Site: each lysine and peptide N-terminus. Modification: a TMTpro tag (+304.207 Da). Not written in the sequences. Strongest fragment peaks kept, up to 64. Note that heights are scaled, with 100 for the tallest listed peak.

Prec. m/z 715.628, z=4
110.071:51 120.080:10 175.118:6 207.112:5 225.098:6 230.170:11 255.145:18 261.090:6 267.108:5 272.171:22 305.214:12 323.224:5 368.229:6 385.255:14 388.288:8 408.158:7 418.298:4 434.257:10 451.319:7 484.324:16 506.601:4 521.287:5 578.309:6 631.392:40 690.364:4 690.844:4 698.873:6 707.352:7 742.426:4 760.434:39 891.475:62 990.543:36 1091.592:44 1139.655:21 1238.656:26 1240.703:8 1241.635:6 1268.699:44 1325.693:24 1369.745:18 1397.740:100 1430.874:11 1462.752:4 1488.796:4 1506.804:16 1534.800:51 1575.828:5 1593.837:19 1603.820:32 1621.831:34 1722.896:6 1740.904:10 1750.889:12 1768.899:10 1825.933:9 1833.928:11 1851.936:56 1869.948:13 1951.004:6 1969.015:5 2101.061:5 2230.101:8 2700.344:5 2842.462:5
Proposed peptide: ESGEKEEHSFTVMEFVLPR
ID confidence: 99%
Runners-up: none found
Share of listed intensity explained: 88% | Bond coverage: 18 of 18 | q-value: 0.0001 | Residues whose order the peaks leave open: none
What each peak is:
110.071: H immonium
120.080: F immonium
175.118: y1+
225.098: int(HS)
255.145: y2-NH3+
261.090: int(ME)
267.108: int(EH)
272.171: y2+
305.214: whole tag
368.229: y3-NH3+
385.255: y3+
408.158: int(MEF)
434.257: b1+
484.324: y4+
521.287: b2+
578.309: b3+
631.392: y5+
690.364: b7-H2O++
707.352: b4+
742.426: y6-H2O+
760.434: y6+
891.475: y7+
990.543: y8+
1091.592: y9+
1139.655: b5+
1238.656: y10+
1240.703: a6+
1268.699: b6+
1325.693: y11+
1369.745: a7+
1397.740: b7+
1462.752: y12+
1506.804: a8+
1534.800: b8+
1593.837: a9+
1603.820: b9-H2O+
1621.831: b9+
1740.904: a10+
1750.889: b10-H2O+
1768.899: b10+
1851.936: b11-H2O+
1869.948: b11+
1951.004: b12-H2O+
1969.015: b12+

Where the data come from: The sample is from Mus musculus. Experimental condition: strain: C57BL/6J; genotype: wild type; mixed in run: ages 6, 15, 24 and 30 months. Peptides were generated by digestion with trypsin. The instrument used was Orbitrap Fusion Lumos.